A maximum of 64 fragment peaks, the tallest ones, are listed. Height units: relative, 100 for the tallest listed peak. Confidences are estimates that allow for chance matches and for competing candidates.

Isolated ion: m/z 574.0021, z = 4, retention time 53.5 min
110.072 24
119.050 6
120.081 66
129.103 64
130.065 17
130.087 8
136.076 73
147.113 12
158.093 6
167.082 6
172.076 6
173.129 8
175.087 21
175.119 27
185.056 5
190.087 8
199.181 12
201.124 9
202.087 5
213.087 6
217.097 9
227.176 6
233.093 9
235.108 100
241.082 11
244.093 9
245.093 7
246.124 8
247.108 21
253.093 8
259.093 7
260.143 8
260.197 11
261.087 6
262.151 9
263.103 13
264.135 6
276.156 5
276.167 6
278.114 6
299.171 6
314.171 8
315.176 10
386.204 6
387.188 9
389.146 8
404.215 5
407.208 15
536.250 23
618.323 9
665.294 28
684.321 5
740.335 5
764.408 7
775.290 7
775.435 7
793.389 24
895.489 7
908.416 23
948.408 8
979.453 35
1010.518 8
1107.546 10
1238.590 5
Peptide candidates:
* DFQYNEEEMKADKEEMTR (0.99)
Theoretical neutral mass: 2291.9675 Da
Precursor error: +5.2 ppm
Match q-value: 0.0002
From protein: V-type proton ATPase subunit C 1 (Atp6v1c1, Q9Z1G3)
Protein's organism: Mus musculus
Order not fixed by the main ion series: D1-F2, Q3-E7
Ion assignments:
120.081  F immonium
136.076  Y immonium
158.093  y1-NH3
175.119  y1
235.108  a2
241.082  int EE-H2O
244.093  int NE
245.093  b2-H2O
259.093  int EE
260.143  int MK
263.103  b2
276.167  y2
278.114  int YN
387.188  int KEE
407.208  y3
536.250  y4
665.294  y5
684.321  y11^2
793.389  y6
908.416  y7
979.453  y8
1107.546  y9
1238.590  y10

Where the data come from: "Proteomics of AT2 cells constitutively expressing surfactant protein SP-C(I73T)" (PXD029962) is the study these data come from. Organism(s): Mus musculus. Experimental condition: strain: C57BL/6J; material: isolated lung alveolar type 2 cells; genotype: Sftpc I73T knock-in with Emc3 deletion in AT2 cells (I73T/CreERT;Emc3 flox/flox). The sample was digested using trypsin. The spectra come from Q Exactive HF, and fragmentation was by HCD.